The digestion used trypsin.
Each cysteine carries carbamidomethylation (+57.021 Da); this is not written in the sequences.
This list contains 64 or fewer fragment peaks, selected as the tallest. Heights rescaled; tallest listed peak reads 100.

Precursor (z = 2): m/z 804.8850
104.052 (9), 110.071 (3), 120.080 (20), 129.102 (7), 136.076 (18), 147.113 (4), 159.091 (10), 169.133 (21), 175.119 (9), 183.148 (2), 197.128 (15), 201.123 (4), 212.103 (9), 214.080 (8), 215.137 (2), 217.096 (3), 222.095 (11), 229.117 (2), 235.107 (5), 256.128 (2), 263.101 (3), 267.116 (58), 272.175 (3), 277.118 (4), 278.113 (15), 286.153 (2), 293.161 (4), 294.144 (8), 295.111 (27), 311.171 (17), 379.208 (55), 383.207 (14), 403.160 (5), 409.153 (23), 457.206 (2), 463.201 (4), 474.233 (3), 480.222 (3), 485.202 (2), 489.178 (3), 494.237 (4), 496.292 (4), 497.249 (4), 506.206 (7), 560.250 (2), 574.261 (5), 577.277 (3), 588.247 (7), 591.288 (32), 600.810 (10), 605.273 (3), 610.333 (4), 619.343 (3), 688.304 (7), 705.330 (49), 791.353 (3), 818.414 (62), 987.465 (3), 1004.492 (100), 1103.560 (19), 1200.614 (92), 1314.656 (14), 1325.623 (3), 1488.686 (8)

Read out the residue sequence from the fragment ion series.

The precursor m/z of 804.8850 at charge 2+ translates to a neutral mass of 1607.755 Da.

The y-ion series, read from the C-terminus, with a start of 19.018 (water plus a proton):
y1 175.119: +156.101 = R
y3 379.208: +204.089 = tentatively F + G, order unknown
y4 494.237: +115.029 = D
y5 591.288: +97.051 = P
y6 705.330: +114.042 = N
y7 818.414: +113.084 = L/I
y8 1004.492: +186.078 = W
y9 1103.560: +99.068 = V
y10 1200.614: +97.054 = P
y11 1314.656: +114.042 = N
Last y -> MH+ (whole peptide): 294.11 = tentatively F + M(+15.99), or M + Y, order unknown

b-ion series, N-terminus onward, starting at 1.007 (a proton):
b2 295.111: +294.104 = tentatively F + M(+15.99), or M + Y, order unknown
b3 409.153: +114.042 = N
b4 506.206: +97.053 = P
b5 605.273: +99.067 = V
b6 791.353: +186.080 = W

What the steps support is <294.104>NPVWLNPD<204.089>R; they leave the rest open. Leu and Ile weigh the same, so both are written L.

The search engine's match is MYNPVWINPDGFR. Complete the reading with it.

294.104: MY, 294.104 by calculation
204.089: GF, 204.090 by calculation
Whole peptide: calculated 1607.755 Da, measured 1607.755.

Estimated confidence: 99%
Explained peaks:
1004.492,y8
1200.614,y10
818.414,y7
267.116,a2
379.208,y3
705.330,y6
591.288,y5
295.111,b2
409.153,b3
169.133,internal PV-28
120.080,immonium F
1103.560,y9
136.076,immonium Y
311.171,internal NPV
278.113,internal YN
197.128,internal PV
383.207,internal PVW
1314.656,y11
600.810,y10(2+)
159.091,immonium W
175.119,y1
104.052,immonium M
212.103,internal NP
506.206,b4
588.247,b5-17
688.304,y6-17
574.261,y5-17
496.292,internal PVWI
494.237,y4
497.249,internal NPVW
610.333,internal PVWIN
987.465,y8-17
605.273,b5
489.178,b4-17
474.233,internal YNPV
577.277,a5
791.353,b6
286.153,internal VW